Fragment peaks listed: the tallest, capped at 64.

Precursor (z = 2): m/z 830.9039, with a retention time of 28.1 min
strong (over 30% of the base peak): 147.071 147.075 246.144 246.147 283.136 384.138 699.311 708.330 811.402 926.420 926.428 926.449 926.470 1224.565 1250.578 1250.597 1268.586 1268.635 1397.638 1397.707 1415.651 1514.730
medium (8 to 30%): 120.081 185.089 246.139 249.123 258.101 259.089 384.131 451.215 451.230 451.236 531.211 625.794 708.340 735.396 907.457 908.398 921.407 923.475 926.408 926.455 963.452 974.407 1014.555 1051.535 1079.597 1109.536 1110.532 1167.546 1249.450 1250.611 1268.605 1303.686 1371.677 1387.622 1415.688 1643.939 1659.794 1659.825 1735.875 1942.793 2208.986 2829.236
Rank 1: GPQLFHMDPSGTFVQ [very high]
Modifications: none
Intensity explained: 40%
Bonds covered: 8 of 14
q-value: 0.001
Protein: Proteasome subunit alpha type-5 (PSMA5, P28066)
Taxon: Homo sapiens
Precursor neutral mass: 1659.793 Da
Residues whose order the peaks leave open: G1-Q3, L4-M7, P9-S10
Labelled peaks:
immonium F	120.081
y1	147.075
y2	246.144
b3	283.136
int HMD	384.138
int FHMD	531.211
b12-H2O^2	625.794
b13-H2O^2	699.311
b13^2	708.330
y7	735.396
b7	811.402
b8-H2O	908.398
b8	926.420
y9-H2O	963.452
b10	1110.532
b11	1167.546
b12-H2O	1250.578
b12	1268.586
b13-H2O	1397.638
b13	1415.651
b14	1514.730

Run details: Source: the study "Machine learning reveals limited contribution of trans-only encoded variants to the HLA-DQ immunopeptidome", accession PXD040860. Taxon: Homo sapiens. Sample conditions: run type: fraction series; strain: IHW09023; material: HLA-homozygous B lymphoblastoid cells; medium: RPMI with 15% fetal bovine serum and sodium pyruvate; extract: HLA-DQ-bound peptides (SPVL3 antibody affinity eluate); fraction: RP-HPLC fraction 23. The peptides were analyzed without enzymatic digestion. Tandem mass spectra were obtained on TripleTOF 5600.